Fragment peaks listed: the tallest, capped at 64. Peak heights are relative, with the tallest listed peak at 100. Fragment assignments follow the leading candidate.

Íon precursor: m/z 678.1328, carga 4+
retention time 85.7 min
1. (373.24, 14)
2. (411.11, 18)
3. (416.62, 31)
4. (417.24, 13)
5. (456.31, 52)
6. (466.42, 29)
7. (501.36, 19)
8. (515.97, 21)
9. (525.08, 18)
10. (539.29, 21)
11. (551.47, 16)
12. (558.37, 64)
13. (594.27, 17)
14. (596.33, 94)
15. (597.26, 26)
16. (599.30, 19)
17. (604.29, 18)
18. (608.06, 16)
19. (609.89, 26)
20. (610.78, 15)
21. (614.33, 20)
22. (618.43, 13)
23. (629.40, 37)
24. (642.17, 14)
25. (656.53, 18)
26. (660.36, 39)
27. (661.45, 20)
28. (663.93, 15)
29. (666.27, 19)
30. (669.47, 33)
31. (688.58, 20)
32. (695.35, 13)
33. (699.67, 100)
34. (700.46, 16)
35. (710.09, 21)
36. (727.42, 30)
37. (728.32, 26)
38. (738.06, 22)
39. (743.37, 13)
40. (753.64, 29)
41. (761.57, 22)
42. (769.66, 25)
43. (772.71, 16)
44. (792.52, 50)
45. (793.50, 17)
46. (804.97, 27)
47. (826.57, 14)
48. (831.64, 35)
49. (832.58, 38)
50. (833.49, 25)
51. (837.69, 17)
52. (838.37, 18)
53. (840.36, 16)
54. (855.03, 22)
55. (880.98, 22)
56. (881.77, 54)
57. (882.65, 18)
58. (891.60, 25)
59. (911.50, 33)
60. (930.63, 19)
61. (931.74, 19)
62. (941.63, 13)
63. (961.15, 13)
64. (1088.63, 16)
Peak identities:
y4 456.31
y7 769.66
y14^2 710.09
y15^2 753.64
y17^2 831.64
y18^2 880.98
y19^2 930.63
y21^3 699.67
b6 614.33
b6-H2O 596.33
b7-H2O 695.35
b6-H2O+i 597.26
Peptide call: QAVEADVHVVGVSSLAAGHLTLVPALR
P(correct): 0.99
Calculated mass: 2708.4973 Da
Mass error: +1.7 ppm
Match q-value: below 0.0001
Source protein: methylmalonyl-CoA mutase (H641_07687, U1GFN7)
Position in protein: 643-669
Species: Cutibacterium granulosum
Measured neutral mass: 2708.502 Da

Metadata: The biological source of the sample is Cutibacterium granulosum DSM 20700. The protease used was trypsin. Fragmentation: CID; instrument: Orbitrap Fusion Lumos. Fragment masses are of low resolution, good to about 0.5 m/z.